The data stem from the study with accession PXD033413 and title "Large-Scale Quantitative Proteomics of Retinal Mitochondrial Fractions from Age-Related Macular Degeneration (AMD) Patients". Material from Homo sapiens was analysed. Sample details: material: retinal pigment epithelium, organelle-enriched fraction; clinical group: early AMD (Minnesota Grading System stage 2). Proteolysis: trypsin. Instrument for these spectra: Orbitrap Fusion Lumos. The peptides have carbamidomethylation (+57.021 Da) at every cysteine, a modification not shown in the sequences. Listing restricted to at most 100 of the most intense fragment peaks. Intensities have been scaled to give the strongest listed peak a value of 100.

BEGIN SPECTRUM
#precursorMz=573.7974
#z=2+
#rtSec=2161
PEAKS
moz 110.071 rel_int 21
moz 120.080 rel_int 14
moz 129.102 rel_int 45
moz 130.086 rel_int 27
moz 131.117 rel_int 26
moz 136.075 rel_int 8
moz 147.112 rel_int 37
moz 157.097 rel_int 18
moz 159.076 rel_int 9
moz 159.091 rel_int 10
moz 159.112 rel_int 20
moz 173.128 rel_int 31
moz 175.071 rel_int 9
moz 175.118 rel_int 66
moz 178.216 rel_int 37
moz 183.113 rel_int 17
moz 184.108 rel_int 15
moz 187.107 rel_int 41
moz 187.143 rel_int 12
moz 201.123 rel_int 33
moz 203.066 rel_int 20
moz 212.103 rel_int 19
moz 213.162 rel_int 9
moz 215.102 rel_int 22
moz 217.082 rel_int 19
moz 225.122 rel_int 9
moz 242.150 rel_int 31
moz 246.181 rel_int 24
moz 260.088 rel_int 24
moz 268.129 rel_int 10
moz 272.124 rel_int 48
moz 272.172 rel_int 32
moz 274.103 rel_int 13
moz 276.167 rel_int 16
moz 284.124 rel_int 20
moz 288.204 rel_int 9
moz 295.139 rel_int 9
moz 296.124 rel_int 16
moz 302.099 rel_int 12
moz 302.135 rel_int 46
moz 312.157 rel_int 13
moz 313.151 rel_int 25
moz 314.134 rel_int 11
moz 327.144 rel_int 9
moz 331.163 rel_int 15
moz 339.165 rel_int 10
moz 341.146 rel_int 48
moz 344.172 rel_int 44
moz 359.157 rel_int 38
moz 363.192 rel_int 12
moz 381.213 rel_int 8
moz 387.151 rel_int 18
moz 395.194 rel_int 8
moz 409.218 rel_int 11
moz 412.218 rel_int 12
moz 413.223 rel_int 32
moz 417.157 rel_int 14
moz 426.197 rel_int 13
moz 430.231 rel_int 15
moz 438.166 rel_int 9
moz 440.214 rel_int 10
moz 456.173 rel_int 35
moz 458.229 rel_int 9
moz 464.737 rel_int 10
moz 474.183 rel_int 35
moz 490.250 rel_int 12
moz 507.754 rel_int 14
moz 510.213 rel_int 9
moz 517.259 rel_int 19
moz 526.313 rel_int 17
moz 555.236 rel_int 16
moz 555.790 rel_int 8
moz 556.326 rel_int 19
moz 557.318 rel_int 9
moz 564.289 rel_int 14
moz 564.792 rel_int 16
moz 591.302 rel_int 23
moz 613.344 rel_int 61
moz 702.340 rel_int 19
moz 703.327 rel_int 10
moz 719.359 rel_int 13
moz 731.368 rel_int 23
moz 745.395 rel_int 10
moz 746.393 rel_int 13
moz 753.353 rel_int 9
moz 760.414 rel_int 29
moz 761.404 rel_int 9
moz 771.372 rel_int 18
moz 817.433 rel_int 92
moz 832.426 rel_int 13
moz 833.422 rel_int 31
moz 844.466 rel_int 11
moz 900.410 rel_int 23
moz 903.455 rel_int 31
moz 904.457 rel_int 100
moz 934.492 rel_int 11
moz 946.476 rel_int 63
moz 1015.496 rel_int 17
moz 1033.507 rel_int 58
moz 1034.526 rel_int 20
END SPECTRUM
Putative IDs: {"LSEGFSIHTR": "99%"}
Elemental formula: C50H79N15O16
Calculated monoisotopic mass: 1145.5829 Da
Share of listed intensity explained: 29%
Bonds covered: 9 of 9
Measured neutral mass: 1145.580 Da
Annotated peaks: 110.071 [imm(H)], 120.080 [imm(F)], 173.128 [a2], 175.118 [y1], 183.113 [b2-H2O], 201.123 [b2], 274.103 [internal-SEG], 276.167 [y2], 312.157 [b3-H2O], 409.218 [y7++], 413.223 [y3], 464.737 [y8-H2O++], 517.259 [y9++], 526.313 [y4], 564.792 [p-H2O++], 613.344 [y5], 760.414 [y6], 817.433 [y7], 946.476 [y8], 1015.496 [y9-H2O], 1033.507 [y9]